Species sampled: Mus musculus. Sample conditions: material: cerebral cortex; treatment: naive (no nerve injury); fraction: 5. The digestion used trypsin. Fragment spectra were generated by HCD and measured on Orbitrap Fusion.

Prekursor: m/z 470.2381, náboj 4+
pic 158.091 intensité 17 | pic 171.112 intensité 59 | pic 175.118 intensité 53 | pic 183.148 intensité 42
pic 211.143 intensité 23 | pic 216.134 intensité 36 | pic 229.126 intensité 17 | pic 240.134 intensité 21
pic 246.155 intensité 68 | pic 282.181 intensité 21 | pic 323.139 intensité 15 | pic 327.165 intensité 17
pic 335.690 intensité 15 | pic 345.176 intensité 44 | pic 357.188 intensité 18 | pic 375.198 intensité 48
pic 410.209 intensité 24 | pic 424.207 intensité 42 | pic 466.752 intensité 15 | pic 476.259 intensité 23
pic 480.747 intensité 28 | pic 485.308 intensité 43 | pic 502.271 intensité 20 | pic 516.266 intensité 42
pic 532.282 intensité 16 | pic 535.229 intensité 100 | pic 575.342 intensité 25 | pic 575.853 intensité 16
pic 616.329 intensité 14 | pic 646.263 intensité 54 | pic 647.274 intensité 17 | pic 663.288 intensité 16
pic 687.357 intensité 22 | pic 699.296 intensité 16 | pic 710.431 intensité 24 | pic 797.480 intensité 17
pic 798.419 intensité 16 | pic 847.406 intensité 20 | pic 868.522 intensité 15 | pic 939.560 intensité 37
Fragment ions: 175.118 [y1], 246.155 [y2], 375.198 [y3], 535.229 [y4], 663.288 [y5], 216.134 [b2], 345.176 [b3], 327.165 [b6++], 847.406 [b8], 424.207 [b8++], 480.747 [b9++], 516.266 [b10++], 158.091 [y1-NH3], 229.126 [y2-NH3], 357.188 [y3-H2O], 646.263 [y5-NH3], 323.139 [y5-H2O++], 476.259 [int(PGHLA)]
Top hit: SKEPNPGHLAIAQC[+57.0215]EAR (high, 99%)
Molecular formula: C78H128N26O26S; Error: +1.0 ppm; Matched intensity: 56%; Bonds covered: 11 of 16; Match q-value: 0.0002; Protein: NAD-dependent protein deacylase sirtuin-5, mitochondrial (Sirt5, Q8K2C6); Position in protein: 111-127; Taxon: Mus musculus; Neutral mass: 1876.923 Da; Residues the ladder does not order: S1-K2, P4-P6, G7-H8, I11-A12